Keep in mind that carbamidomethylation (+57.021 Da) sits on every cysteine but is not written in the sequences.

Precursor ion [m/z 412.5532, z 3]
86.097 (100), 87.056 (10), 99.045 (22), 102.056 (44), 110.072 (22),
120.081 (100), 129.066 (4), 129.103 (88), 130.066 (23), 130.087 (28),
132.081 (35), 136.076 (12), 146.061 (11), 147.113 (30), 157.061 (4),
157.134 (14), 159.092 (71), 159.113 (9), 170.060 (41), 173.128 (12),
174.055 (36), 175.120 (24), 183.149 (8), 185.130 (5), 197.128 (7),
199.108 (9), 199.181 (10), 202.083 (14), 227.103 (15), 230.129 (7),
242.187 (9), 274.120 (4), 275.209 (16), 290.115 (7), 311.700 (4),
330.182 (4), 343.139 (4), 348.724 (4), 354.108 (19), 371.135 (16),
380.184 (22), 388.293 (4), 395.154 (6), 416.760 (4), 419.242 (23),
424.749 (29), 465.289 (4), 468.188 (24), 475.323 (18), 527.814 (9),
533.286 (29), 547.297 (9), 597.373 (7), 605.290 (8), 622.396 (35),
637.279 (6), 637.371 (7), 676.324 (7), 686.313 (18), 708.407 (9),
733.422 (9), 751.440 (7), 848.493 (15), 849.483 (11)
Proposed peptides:
#1 WSNPEFSLKK	99%
PTMs: none; Formula: C58H86N14O16; Precursor error: +2.5 ppm; Bonds covered: 8 of 9; Source protein: ATPase family AAA domain-containing protein 5 (ATAD5, Q96QE3); Location: 953-962
Fragment ions:
immonium L/I 86.10
immonium F 120.08
y1-H2O 129.10
immonium W 159.09
immonium E 102.06
y5 622.40
y1 147.11
y7^2+ 424.75
y1-NH3 130.09
b4-NH3 468.19
y4 475.32
b3-NH3 371.14
y2 275.21
PE internal 227.10
y7 848.49
SN internal 202.08
immonium N 87.06
LK internal 242.19
y6-H2O 733.42
PE-CO internal 199.11
y6 751.44
y5^2+ 311.70
y3 388.29
b2 274.12

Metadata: The material is from Homo sapiens. The sample: treatment: SP1 motif DNA; method: label-free; digestion: trypsin and LysC. Enzyme used for proteolysis: trypsin. The fragmentation method was HCD.